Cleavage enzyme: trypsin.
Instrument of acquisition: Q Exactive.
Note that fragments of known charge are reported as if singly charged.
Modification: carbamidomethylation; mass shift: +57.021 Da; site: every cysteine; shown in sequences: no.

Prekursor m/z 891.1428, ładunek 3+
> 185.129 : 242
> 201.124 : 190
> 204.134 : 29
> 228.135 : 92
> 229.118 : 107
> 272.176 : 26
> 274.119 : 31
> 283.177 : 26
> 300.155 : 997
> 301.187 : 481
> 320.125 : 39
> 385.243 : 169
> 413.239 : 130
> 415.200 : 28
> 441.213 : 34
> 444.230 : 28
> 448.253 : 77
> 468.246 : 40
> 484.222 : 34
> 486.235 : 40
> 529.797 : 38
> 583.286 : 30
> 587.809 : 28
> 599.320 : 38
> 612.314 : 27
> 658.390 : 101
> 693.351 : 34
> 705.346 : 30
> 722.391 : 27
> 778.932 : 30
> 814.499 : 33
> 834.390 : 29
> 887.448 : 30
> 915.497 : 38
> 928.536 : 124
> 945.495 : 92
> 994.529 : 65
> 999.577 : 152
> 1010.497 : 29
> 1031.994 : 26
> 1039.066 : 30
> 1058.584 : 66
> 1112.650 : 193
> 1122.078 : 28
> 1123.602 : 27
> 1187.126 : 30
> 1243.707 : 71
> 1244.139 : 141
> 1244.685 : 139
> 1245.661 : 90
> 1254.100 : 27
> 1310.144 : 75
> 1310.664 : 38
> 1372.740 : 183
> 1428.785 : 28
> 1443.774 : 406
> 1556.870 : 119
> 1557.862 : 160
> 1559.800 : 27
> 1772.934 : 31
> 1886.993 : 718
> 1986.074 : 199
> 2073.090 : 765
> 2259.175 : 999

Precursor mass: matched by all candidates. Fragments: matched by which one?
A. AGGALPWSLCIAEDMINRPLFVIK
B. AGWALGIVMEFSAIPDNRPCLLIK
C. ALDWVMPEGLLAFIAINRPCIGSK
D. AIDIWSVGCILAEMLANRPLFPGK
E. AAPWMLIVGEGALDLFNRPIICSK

D fits best. b and y ions matched in the spectrum: 0 for A, 2 for B, 4 for C, 24 for D and 1 for E.

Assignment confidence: 99%
Assignments: 204.13 (y2), 301.19 (y3), 448.25 (y4), 658.39 (y6), 814.50 (y7), 928.54 (y8), 999.58 (y9), 1112.65 (y10), 1243.71 (y11), 1372.74 (y12), 1443.77 (y13), 722.39 (y13++), 1556.87 (y14), 778.93 (y14++), 915.50 (y16++), 1886.99 (y17), 1986.07 (y18), 2073.09 (y19), 2259.18 (y20), 1244.14 (y22++), 185.13 (b2), 300.16 (b3), 413.24 (b4), 599.32 (b5), 283.18 (y3-H2O), 385.24 (a4), 201.12 (ID-CO internal), 229.12 (ID internal), 274.12 (WS internal), 415.20 (DIW internal), 444.23 (GCIL internal), 1557.86 (y14 isotope)